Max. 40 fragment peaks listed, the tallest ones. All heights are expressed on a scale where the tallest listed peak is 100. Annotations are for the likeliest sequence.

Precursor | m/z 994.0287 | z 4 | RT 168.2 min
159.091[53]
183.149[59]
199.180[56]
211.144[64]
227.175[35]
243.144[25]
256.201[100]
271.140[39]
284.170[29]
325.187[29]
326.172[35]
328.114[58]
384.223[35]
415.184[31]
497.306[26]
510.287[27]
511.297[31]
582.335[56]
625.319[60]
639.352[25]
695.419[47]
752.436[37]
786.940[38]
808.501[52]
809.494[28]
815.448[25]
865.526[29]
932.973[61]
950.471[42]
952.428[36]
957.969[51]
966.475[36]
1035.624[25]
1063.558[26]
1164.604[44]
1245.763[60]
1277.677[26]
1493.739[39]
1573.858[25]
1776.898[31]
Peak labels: y2 at 284.170, y4 at 511.297, y5 at 582.335, y6 at 695.419, y7 at 808.501, y9 at 1035.624, y11 at 1245.763, y14^2 at 786.940, y17^3 at 625.319, b2 at 227.175, b15 at 1776.898, a2 at 199.180, int(PLN) at 325.187, int(LDP) at 326.172, int(DDP) at 328.114, int(DLEG) at 415.184, int(PLLAD) at 510.287, imm W at 159.091
Possible peptides:
1) LIWTIAEH(+57.02)IDLEGLDPLLADDPDDPLNIIIANIHK (long shot, 25%)
2) LIWTIAE(+57.02)HIDLEGLDPLLADDPDDPLNIIIANIHK (long shot, 5%)
Observed mass: 3972.086 Da

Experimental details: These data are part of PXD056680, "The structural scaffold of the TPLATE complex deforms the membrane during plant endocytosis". Origin (species): Arabidopsis thaliana. The peptides come from proteins digested with trypsin.